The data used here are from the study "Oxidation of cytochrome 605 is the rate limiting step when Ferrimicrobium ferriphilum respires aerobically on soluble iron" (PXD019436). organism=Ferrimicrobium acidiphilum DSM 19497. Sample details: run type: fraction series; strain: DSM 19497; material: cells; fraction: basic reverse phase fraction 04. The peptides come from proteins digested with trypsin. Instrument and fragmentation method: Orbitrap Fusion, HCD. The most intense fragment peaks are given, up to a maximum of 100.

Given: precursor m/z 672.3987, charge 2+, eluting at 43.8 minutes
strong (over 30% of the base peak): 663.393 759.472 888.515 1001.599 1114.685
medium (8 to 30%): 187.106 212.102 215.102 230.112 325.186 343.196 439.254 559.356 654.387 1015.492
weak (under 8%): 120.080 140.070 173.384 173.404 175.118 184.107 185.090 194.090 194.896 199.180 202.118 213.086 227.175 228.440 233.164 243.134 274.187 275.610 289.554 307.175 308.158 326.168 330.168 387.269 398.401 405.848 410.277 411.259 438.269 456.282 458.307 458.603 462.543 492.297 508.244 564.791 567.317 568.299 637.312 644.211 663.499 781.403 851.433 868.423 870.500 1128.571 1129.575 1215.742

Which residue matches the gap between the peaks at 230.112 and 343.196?
Gap 113.084: leucine or isoleucine (L/I), residue mass 113.084.

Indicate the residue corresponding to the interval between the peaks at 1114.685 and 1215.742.
The spacing comes out at 101.057. That corresponds to threonine (T), residue mass 101.048.

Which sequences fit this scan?
1) QTIIESLTAIVR | 99%

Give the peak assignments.
175.118 = y1; 199.180 = internal II-28; 202.118 = a2; 212.102 = b2-18; 213.086 = b2-17; 227.175 = internal II; 230.112 = b2; 243.134 = internal IE; 274.187 = y2; 325.186 = b3-18; 326.168 = b3-17; 330.168 = internal IES; 343.196 = b3; 387.269 = y3; 438.269 = b4-18; 439.254 = b4-17; 456.282 = b4; 458.307 = y4; 492.297 = y9-18^2; 559.356 = y5; 567.317 = b5-18; 568.299 = b5-17; 663.393 = precursor-18^2; 759.472 = y7; 870.500 = y8-18; 888.515 = y8; 1001.599 = y9; 1114.685 = y10; 1215.742 = y11

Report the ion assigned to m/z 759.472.
The ion y7 gives the peak at m/z 759.472; it corresponds to the last 7 residues (SLTAIVR), charge 1+.